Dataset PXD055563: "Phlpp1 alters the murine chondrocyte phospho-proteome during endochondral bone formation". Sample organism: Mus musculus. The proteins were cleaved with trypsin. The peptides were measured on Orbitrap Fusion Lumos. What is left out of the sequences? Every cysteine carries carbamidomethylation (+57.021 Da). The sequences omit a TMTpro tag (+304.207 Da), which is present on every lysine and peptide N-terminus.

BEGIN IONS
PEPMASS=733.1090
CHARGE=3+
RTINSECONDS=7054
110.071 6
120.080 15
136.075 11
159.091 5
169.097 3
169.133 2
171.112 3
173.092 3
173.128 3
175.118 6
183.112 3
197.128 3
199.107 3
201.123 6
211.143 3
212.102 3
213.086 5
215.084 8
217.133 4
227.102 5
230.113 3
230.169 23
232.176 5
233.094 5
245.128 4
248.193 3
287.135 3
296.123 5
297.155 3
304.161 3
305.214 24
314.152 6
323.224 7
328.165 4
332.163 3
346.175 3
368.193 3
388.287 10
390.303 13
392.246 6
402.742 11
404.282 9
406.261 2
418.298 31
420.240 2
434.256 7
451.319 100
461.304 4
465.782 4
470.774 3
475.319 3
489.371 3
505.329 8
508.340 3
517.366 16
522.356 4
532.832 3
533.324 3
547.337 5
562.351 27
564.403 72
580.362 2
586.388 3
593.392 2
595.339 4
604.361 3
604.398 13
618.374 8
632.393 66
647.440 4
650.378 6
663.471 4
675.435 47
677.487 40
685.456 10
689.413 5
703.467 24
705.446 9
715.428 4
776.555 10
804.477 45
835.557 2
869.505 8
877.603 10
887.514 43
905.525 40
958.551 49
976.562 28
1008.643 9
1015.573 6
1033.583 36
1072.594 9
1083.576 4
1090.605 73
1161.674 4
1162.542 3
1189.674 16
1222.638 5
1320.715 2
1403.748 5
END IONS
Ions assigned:
y1 +K	451.319
y2 +I	564.403
y3 +L	677.487
y4 +V	776.555
y5 +T	877.603
y6 +M	1008.643
b1 +S	392.246
b2 +L	505.329
b3 +G	562.351
b4 +I	675.435
b5 +E	804.477
b6 +T	905.525
b7 +A	976.562
b8 +G	1033.583
b9 +G	1090.605
b10 +V	1189.674
b11 +M	1320.715
b6-H2O	887.514
b7-H2O	958.551
b8-H2O	1015.573
b9-H2O	1072.594
b12-H2O	1403.748
a4	647.440
a10	1161.674
internal-LG	171.112
internal-TA	173.092
internal-TV-CO	173.128
internal-TV-H2O	183.112
internal-TV	201.123
internal-TAG-H2O	212.102
internal-MT-H2O	215.084
internal-TAG	230.113
internal-MT	233.094
internal-TAGG	287.135
internal-VMT-H2O	314.152
internal-VMT	332.163
intact tag	305.214
Rank 1: SLGIETAGGVMTVLIK
Assignment confidence: medium, 70%
Alternatives: SLGLETAGGVMTVLIK, very low, 30%
The I/L forms fit the peaks equally well.